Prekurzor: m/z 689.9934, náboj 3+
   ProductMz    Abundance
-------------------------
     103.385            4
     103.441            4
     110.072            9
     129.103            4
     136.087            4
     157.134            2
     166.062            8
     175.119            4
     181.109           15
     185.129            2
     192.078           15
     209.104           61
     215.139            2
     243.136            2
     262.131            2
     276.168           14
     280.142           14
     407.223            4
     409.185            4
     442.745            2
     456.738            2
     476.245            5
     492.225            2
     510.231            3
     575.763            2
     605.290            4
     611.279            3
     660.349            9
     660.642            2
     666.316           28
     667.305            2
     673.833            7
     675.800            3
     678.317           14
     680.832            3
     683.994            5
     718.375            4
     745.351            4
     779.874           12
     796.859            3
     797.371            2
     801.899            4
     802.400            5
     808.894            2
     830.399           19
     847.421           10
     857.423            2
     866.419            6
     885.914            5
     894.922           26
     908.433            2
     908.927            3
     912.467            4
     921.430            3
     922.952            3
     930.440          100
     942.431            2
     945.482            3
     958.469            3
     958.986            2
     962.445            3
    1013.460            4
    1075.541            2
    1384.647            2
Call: AHAETPDRDLDELEAETR, very high, 99%
PTMs: none; Molecular formula: C84H134N26O35; Explained intensity: 74%; Bonds covered: 14 of 17; From protein: Chemotaxis protein CheZ, putative (DVU_1458, Q72C26); Taxon: Nitratidesulfovibrio vulgaris; Neutral mass: 2066.958 Da
Labelled peaks: 110.072 (Imm-H); 175.119 (y1); 181.109 (a2); 209.104 (b2); 215.139 (EL-CO internal); 243.136 (EL internal); 262.131 (b3-H2O); 276.168 (y2); 280.142 (b3); 409.185 (b4); 476.245 (y4); 492.225 (b5-H2O); 510.231 (b5); 605.290 (y5); 611.279 (b11^2+); 666.316 (y17^3+); 673.833 (y11^2+); 675.800 (b12^2+); 683.994 (p-H2O^3+); 718.375 (y6); 779.874 (y13^2+); 796.859 (b14^2+); 830.399 (y14^2+); 847.421 (y7); 885.914 (y15-H2O^2+); 894.922 (y15^2+); 921.430 (y16-H2O^2+); 930.440 (y16^2+); 962.445 (y8); 1075.541 (y9)

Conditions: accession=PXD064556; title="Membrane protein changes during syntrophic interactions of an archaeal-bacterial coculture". The study covers Nitratidesulfovibrio vulgaris str. Hildenborough and Methanococcus maripaludis S2. Conditions of this sample: material: whole cells; medium: CCMA medium, anaerobic, 37 °C; time: stationary phase. Cleaved with trypsin. Fragmentation was carried out by HCD, with Orbitrap Exploris 480 as the instrument.